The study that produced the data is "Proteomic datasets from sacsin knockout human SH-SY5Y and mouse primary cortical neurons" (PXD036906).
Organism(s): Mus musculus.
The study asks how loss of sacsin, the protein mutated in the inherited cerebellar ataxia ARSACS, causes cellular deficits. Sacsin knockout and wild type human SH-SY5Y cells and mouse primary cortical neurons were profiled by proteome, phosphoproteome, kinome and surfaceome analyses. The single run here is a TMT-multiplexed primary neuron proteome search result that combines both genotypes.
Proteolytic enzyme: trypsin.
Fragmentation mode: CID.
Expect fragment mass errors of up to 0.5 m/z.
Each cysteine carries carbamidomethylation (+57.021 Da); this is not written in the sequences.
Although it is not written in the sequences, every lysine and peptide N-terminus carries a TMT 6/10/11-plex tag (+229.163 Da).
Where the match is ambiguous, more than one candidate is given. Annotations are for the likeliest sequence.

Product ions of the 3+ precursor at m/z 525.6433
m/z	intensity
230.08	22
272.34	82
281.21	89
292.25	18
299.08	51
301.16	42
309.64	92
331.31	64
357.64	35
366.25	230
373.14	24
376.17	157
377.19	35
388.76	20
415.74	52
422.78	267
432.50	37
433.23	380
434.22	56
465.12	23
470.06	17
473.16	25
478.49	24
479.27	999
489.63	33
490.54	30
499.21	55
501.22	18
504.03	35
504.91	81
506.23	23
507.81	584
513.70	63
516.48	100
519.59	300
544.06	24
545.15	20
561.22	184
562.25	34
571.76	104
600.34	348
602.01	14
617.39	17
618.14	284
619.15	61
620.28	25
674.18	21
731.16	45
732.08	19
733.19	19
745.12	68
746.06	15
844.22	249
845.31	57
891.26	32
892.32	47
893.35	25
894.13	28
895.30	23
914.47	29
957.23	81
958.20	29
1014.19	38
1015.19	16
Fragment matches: 281.21 -> y3++, 309.64 -> y4++, 366.25 -> y5++, 373.14 -> b5++, 376.17 -> y1, 377.19 -> y1 isotope, 422.78 -> b6++, 433.23 -> y2, 434.22 -> y2 isotope, 465.12 -> y7++, 479.27 -> b7++, 507.81 -> b8++, 519.59 -> p-H2O+++, 561.22 -> y3, 562.25 -> y3 isotope, 571.76 -> b9++, 600.34 -> b10++, 618.14 -> y4, 619.15 -> y4 isotope, 731.16 -> y5, 732.08 -> y5 isotope, 745.12 -> b5, 746.06 -> b5 isotope, 844.22 -> b6, 845.31 -> b6 isotope, 957.23 -> b7, 958.20 -> b7 isotope
Top hit: GEETVVIGQGK (0.99)
Elemental formula: C63[13C]8H121N15[15N]2O22; Calculated monoisotopic mass: 1573.9081 Da; Bonds covered: 7 of 10; Residues whose order the peaks leave open: G1-T4